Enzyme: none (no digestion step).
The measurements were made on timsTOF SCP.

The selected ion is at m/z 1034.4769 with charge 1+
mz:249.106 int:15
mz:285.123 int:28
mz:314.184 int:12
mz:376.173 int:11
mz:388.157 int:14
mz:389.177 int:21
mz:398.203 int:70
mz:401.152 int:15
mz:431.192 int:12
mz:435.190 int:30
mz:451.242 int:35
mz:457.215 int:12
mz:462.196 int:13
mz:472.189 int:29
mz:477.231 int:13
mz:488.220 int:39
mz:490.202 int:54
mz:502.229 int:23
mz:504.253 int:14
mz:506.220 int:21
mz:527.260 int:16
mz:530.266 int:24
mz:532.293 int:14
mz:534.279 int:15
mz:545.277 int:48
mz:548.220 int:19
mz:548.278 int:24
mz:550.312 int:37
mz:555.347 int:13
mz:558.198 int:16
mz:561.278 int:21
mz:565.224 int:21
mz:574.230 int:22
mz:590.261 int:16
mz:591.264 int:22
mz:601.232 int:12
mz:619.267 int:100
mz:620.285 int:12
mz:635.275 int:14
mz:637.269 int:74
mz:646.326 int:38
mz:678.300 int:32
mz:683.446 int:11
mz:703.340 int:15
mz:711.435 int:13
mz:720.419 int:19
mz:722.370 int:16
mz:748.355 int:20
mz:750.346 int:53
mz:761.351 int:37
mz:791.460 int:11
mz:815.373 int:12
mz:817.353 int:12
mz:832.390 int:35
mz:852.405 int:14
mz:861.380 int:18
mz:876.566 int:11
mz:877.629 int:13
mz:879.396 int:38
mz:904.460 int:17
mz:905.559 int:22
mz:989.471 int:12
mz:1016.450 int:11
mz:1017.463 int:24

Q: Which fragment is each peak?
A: 619.267 is b6-H2O+; 637.269 is b6+; 398.203 is y3+; 490.202 is b5+; 750.346 is b7+; 545.277 is y4+; 646.326 is y5+; 879.396 is b8+; 761.351 is y6+; 832.390 is y7+; 435.190 is int. ADTF; 472.189 is b5-H2O+; 285.123 is y2+; 861.380 is b8-H2O+; 527.260 is y4-H2O+; 477.231 is int. DTFL; 1016.450 is prec-H2O+

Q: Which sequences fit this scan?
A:
- AMADTFLEH (prob. 0.99)

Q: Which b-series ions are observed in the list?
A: b5, b6, b7 and b8.

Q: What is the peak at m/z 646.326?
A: m/z 646.326 is due to y5+, that is, the last 5 residues (TFLEH), charge 1+.

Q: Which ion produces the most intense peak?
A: The peak at m/z 619.267 comes from b6-H2O+, that is, the first 6 residues (AMADTF), charge 1+ after loss of water.

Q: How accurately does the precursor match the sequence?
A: The mass error is +15.2 ppm, as the calculated m/z is 1034.4612.